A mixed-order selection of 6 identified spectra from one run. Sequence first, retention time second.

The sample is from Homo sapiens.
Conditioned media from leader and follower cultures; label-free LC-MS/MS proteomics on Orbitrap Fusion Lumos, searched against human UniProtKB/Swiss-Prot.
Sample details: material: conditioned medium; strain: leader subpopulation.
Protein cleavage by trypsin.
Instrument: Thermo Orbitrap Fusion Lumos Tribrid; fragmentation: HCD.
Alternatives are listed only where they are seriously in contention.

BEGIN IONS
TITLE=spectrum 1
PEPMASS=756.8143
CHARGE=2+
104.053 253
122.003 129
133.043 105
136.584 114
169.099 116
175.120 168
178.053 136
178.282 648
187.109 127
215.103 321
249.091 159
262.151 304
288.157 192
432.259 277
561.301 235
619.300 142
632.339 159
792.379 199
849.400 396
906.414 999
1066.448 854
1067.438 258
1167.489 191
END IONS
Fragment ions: 175.120 y1 +R, 262.151 y2 +S, 432.259 y4 +AV, 561.301 y5 +E, 632.339 y6 +A, 792.379 y7 +C[+57.0215], 849.400 y8 +G, 906.414 y9 +G, 1066.448 y10 +C[+57.0215], 1167.489 y11 +T, 215.103 b2 +VD, 187.109 a2, 104.053 M immonium, 133.043 C(cam) immonium
Proposed peptide: VDMTC[+57.0215]GGC[+57.0215]AEAVSR, probability 99%
Elution time: 12.0 minutes

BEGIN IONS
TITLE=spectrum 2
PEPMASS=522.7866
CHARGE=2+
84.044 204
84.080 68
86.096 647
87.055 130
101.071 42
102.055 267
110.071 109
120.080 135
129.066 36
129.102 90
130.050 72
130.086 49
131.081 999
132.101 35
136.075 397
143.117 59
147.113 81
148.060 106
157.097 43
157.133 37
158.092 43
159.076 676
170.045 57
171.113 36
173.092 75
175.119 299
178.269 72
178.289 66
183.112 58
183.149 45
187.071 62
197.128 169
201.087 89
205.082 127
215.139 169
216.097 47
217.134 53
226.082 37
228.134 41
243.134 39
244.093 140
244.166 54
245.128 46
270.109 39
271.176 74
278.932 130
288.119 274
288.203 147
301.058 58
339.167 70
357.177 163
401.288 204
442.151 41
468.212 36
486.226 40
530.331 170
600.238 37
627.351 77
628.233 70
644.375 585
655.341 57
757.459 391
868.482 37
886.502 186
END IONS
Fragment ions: 175.119 y1 +R, 288.203 y2 +I, 401.288 y3 +I, 530.331 y4 +E, 644.375 y5 +N, 757.459 y6 +I, 886.502 y7 +E, 159.076 b2 +SA, 288.119 b3 +E, 158.092 y1-NH3, 271.176 y2-NH3, 627.351 y5-NH3, 868.482 y7-H2O, 270.109 b3-H2O, 131.081 a2, 173.092 internal AE-CO, 201.087 internal AE, 215.139 internal EI-CO, 216.097 internal NE-CO, 226.082 internal NE-H2O, 228.134 internal IN, 243.134 internal EI, 244.093 internal NE, 339.167 internal EIN-H2O, 357.177 internal EIN, 84.044 E-H2O immonium, 86.096 L/I immonium, 87.055 N immonium, 102.055 E immonium
Proposed peptide: SAEINEIIR, probability 99%
Elution time: 20.6 minutes

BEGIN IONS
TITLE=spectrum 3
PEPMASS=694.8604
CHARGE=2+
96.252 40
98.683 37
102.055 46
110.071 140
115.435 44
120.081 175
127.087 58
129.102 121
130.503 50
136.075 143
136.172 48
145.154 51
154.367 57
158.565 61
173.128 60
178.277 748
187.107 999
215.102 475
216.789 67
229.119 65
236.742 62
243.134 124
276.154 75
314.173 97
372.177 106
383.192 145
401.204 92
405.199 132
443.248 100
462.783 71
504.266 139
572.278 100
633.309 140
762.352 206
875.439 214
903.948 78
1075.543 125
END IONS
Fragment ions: 276.154 y2 +EK, 405.199 y3 +E, 504.266 y4 +V, 633.309 y5 +E, 762.352 y6 +E, 875.439 y7 +I, 1075.543 y9 +SI, 215.102 b2 +DV, 314.173 b3 +V, 401.204 b4 +S, 129.102 y1-H2O, 383.192 b4-H2O, 187.107 a2, 229.119 internal EV, 243.134 internal IE, 372.177 internal IEE, 443.248 internal SIIE, 102.055 E immonium
Proposed peptide: DVVSIIEEVEEK, probability 99%
Elution time: 51.0 minutes

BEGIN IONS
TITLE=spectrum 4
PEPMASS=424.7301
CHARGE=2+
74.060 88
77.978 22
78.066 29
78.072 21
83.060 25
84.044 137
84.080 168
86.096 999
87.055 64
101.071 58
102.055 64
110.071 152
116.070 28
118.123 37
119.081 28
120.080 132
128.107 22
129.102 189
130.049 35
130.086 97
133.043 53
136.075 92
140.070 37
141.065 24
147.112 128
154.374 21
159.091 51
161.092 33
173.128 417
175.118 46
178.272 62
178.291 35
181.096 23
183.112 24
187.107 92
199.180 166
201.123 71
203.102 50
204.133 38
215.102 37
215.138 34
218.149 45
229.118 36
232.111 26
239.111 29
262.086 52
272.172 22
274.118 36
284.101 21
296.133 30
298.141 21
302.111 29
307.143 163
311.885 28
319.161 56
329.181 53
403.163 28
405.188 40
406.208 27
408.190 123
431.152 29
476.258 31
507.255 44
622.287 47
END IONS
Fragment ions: 147.112 y1 +K, 307.143 y2 +C[+57.0215], 408.190 y3 +T, 507.255 y4 +V, 622.287 y5 +D, 129.102 y1-H2O, 130.086 y1-NH3, 199.180 a2, 74.060 T immonium, 84.080 K-NH3 immonium, 86.096 L/I immonium, 133.043 C(cam) immonium
Proposed peptide: LLDVTC[+57.0215]K, probability 98%
Elution time: 12.2 minutes

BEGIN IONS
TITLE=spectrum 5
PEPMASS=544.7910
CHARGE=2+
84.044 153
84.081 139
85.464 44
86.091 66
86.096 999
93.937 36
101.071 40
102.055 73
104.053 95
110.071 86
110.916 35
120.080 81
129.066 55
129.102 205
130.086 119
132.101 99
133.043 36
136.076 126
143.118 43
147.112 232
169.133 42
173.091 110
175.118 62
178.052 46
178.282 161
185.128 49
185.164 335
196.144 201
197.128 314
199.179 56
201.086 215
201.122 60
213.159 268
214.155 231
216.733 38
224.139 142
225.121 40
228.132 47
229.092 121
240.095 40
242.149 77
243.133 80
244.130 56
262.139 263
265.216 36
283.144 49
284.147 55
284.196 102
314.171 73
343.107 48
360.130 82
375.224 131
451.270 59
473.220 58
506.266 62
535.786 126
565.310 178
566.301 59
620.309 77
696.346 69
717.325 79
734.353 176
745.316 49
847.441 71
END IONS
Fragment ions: 147.112 y1 +K, 262.139 y2 +D, 375.224 y3 +L, 506.266 y4 +M, 620.309 y5 +N, 734.353 y6 +N, 847.441 y7 +I, 242.149 b2 +QL, 129.102 y1-H2O, 130.086 y1-NH3, 244.130 y2-H2O, 717.325 y6-NH3, 224.139 b2-H2O, 225.121 b2-NH3, 451.270 b4-H2O, 565.310 b5-H2O, 566.301 b5-NH3, 696.346 b6-H2O, 101.071 a1, 214.155 a2, 535.786 parent-H2O²⁺, 229.092 internal NN, 473.220 internal INNM, 84.044 Q-NH3 immonium, 84.081 K-NH3 immonium, 86.096 L/I immonium, 104.053 M immonium
Proposed peptide: QLINNMLDK, probability 99%
Elution time: 22.9 minutes

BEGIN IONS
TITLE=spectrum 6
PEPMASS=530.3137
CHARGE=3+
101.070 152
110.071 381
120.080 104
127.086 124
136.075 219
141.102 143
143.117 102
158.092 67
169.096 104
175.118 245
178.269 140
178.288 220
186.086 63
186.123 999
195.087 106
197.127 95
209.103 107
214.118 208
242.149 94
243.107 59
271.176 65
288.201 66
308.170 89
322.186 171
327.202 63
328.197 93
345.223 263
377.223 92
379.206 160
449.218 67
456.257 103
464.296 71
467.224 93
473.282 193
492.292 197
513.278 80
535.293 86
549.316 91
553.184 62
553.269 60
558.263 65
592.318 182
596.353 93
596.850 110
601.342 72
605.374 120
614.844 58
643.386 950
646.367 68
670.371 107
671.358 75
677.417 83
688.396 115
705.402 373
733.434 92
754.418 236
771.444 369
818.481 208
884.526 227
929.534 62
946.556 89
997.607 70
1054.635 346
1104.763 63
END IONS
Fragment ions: 175.118 y1 +R, 288.201 y2 +L, 345.223 y3 +G, 473.282 y4 +Q, 643.386 y6 +LG, 771.444 y7 +Q, 884.526 y8 +L, 997.607 y9 +L, 1054.635 y10 +G, 596.353 y11²⁺ +H, 214.118 b2 +NV, 327.202 b3 +L, 535.293 b5 +AH, 592.318 b6 +G, 705.402 b7 +L, 818.481 b8 +L, 946.556 b9 +Q, 158.092 y1-NH3, 271.176 y2-NH3, 328.197 y3-NH3, 456.257 y4-NH3, 513.278 y5-NH3, 754.418 y7-NH3, 186.123 a2, 186.086 internal GQ, 195.087 internal HG, 209.103 internal AH, 242.149 internal LQ, 243.107 internal GQG, 308.170 internal HGL, 322.186 internal LAH, 379.206 internal LAHG, 101.070 Q immonium, 110.071 H immonium, 596.850 y11²⁺ 13C
Proposed peptide: NVLAHGLLQLGQGLR, probability 99%
Elution time: 39.2 minutes